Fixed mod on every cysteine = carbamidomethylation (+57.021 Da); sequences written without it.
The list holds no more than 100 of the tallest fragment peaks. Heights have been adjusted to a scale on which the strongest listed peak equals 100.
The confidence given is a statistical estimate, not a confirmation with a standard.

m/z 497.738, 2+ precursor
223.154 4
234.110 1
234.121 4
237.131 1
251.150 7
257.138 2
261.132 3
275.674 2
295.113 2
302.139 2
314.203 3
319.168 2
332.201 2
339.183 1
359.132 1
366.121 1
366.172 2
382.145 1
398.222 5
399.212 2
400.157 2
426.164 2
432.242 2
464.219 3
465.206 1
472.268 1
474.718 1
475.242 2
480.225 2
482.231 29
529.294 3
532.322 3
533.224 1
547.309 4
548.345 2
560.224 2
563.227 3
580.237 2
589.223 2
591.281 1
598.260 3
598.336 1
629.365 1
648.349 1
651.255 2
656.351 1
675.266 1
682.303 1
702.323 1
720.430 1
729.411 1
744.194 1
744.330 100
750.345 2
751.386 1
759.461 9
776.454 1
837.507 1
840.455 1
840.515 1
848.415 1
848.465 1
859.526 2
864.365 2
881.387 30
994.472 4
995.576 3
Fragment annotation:
m/z 319.168: y3
m/z 482.231: y4
m/z 744.330: y6
m/z 881.387: y7
m/z 251.150: b2
m/z 398.222: b3
m/z 464.219: y4-H2O
m/z 465.206: y4-NH3
m/z 580.237: y5-NH3
m/z 864.365: y7-NH3
m/z 223.154: a2
m/z 994.472: precursor
m/z 400.157: int HFD
m/z 426.164: int FDY
m/z 563.227: int HFDY
Peptide call: LHFDYSGR, 95%
Theoretical neutral mass: 993.4668 Da | Matched intensity: 67% | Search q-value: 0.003 | Taxon: Mus musculus | Residues whose order the peaks leave open: S6-R8

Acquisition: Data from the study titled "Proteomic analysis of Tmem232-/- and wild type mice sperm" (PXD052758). Sampled organism(s): Mus musculus. Experimental condition: material: sperm from caudal epididymis; time: 8 weeks old; multiplexed genotypes: Tmem232 knockout and wild type. Digestion of the proteins employed trypsin. The measurements were made on timsTOF Pro. Charge deconvolution was applied to those fragments whose charge was readable.